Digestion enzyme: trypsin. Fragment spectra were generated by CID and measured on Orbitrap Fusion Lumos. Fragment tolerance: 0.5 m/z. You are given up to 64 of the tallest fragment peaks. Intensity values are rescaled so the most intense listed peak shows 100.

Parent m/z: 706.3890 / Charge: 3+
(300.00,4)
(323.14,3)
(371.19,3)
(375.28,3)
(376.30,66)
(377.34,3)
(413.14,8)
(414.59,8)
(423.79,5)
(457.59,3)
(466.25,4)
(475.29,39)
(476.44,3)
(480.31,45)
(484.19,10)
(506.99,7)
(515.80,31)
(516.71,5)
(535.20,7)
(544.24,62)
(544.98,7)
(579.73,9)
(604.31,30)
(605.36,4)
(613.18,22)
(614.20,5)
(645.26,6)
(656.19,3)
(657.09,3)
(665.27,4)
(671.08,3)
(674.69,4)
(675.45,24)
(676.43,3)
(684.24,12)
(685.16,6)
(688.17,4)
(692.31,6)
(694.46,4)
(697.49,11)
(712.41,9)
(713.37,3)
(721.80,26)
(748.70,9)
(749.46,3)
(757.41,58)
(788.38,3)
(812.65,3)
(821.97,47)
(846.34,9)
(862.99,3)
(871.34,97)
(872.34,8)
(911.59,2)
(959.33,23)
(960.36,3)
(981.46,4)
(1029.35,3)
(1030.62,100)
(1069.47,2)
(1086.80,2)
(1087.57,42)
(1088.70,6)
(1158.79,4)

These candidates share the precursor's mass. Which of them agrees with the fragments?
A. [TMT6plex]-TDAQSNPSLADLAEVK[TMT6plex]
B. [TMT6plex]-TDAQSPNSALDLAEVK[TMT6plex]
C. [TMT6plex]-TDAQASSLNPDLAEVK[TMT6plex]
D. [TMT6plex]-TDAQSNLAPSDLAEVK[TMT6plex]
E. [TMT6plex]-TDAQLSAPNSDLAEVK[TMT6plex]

Answer D: [TMT6plex]-TDAQSNLAPSDLAEVK[TMT6plex]. Totals of matched b and y ions: 10 for A, 9 for B, 7 for C, 13 for D and 6 for E.

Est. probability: 0.99
Interpreted peaks:
- y1, 376.30
- y1 13C, 377.34
- y2, 475.29
- y2 13C, 476.44
- b7 2+, 480.31
- b8 2+, 515.80
- y8 2+, 544.24
- y9 2+, 579.73
- y3, 604.31
- y3 13C, 605.36
- b4, 645.26
- b11 2+, 665.27
- y4, 675.45
- y4 13C, 676.43
- b12 2+, 721.80
- b13 2+, 757.41
- y5, 788.38
- b14 2+, 821.97
- b6, 846.34
- b15 2+, 871.34
- b7, 959.33
- b7 13C, 960.36
- b8, 1030.62
- y8, 1087.57
- y8 13C, 1088.70